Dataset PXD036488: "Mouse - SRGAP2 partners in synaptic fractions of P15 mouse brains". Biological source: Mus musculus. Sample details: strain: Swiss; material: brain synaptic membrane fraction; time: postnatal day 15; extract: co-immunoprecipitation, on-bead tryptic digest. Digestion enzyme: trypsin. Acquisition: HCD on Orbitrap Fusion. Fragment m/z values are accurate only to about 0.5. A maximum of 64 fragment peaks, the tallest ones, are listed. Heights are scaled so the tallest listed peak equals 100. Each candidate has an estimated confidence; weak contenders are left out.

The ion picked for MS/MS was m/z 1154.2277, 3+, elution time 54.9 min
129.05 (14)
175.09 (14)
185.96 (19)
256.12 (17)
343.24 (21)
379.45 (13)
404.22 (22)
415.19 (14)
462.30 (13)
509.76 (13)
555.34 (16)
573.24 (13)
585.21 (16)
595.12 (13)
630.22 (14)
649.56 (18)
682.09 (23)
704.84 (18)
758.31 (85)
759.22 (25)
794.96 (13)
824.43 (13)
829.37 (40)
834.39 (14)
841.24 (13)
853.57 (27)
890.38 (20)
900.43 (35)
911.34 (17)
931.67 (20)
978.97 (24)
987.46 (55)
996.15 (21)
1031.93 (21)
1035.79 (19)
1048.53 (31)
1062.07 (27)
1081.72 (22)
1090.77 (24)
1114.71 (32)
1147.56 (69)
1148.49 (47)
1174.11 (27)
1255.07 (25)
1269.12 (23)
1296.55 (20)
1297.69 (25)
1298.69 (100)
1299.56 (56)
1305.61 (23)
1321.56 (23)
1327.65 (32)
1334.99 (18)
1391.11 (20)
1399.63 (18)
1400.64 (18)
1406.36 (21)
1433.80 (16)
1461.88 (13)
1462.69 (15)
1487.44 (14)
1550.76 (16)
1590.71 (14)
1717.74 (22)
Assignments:
175.09 → y1 +R
404.22 → y4 +AGT
758.31 → y8
829.37 → y9 +A
415.19 → y9(2+)
900.43 → y10 +A
987.46 → y11 +S
1298.69 → y14 +PTL
1399.63 → y15 +T
630.22 → b6
890.38 → b8 +EM
1048.53 → b10 +TG
1147.56 → b11 +V
1305.61 → b13 +SA
682.09 → b14(2+) +G
1590.71 → b16 +VE
824.43 → b17(2+) +G
996.15 → b20(2+) +SQQ
1031.93 → b21(2+) +A
573.24 → y6-NH3
1717.74 → b18-NH3
129.05 → a1
759.22 → y8 iso1
1148.49 → b11 iso1
1299.56 → y14 iso1
Proposed peptides: {"RGSSLEEMTGVSAGVEGSQQATPTLSAAPAGEAGTR": "99%"}
Mods: none; Calculated monoisotopic mass: 3459.6536 Da; Error: +2.2 ppm; Matched intensity: 52%; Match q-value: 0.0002; Protein: Microtubule-associated tumor suppressor candidate 2 homolog (Mtus2, Q3UHD3); Location: 362-397; Species: Mus musculus